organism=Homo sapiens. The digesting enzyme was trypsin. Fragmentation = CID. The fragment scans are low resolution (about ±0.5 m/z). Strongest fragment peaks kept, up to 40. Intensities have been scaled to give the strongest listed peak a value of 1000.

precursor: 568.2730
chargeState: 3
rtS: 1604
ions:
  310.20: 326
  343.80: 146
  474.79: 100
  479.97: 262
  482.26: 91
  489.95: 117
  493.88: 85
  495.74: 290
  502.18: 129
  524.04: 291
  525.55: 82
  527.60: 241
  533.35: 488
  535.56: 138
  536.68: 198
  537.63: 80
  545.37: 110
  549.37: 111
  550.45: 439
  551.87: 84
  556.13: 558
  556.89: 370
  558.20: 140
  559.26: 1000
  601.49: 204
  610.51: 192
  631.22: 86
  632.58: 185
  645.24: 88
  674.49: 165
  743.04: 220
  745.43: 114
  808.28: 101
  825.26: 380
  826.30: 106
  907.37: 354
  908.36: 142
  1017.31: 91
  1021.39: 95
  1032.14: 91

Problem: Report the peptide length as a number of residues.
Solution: Its length is 15 residues.

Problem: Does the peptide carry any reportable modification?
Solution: None to report.

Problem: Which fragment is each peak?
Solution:
631.22 → y5
745.43 → y6
1017.31 → y9
502.18 → b4
343.80 → b6++
479.97 → b9++
536.68 → b10++
610.51 → b11++
674.49 → b12++
743.04 → b13++
495.74 → b13+++
533.35 → b14+++
601.49 → y11++ or b11-H2O++

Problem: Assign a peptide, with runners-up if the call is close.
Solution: HLHNPSSGQNFQHLS, firm